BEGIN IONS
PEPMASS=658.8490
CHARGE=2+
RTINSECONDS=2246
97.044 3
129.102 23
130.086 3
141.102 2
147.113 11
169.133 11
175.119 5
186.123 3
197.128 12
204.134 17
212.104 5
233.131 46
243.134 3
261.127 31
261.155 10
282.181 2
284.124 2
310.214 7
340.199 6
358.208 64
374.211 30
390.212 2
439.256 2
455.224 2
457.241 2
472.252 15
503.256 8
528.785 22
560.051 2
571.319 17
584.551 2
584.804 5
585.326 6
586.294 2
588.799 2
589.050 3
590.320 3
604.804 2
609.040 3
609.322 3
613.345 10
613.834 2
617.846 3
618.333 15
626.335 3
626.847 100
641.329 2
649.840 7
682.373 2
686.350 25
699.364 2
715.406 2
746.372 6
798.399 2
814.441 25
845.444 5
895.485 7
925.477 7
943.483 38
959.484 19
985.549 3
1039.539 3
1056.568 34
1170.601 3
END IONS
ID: M(ox)LLEKDVNPGGK, 99%
Modified residues: oxidation on M1; Elemental formula: C56H97N15O19S; Precursor mass error: +2.2 ppm; Intensity explained: 86%; Protein: Serine/arginine repetitive matrix protein 2 (SRRM2, Q9UQ35); Residues whose order the peaks leave open: none
Matched peaks: 129.102 (y1-H2O) | 130.086 (y1-NH3) | 147.113 (y1) | 186.123 (y2-H2O) | 197.128 (b2-CH4SO) | 204.134 (y2) | 212.104 (internal-NP) | 233.131 (a2) | 243.134 (internal-LE) | 261.127 (b2) | 261.155 (y3) | 310.214 (b3-CH4SO) | 340.199 (y4-H2O) | 358.208 (y4) | 374.211 (b3) | 439.256 (b4-CH4SO) | 455.224 (y5-NH3) | 457.241 (internal-KDVN) | 472.252 (y5) | 503.256 (b4) | 528.785 (y10++) | 571.319 (y6) | 585.326 (y11++) | 626.847 (precursor-CH4SO++) | 649.840 (precursor-H2O++) | 682.373 (b6-CH4SO) | 686.350 (y7) | 746.372 (b6) | 814.441 (y8) | 845.444 (b7) | 895.485 (b8-CH4SO) | 925.477 (y9-H2O) | 943.483 (y9) | 959.484 (b8) | 1039.539 (y10-NH3) | 1056.568 (y10)

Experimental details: The biological material was derived from Homo sapiens. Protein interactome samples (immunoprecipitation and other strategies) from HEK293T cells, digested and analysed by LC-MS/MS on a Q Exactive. The data were collected using HCD fragmentation.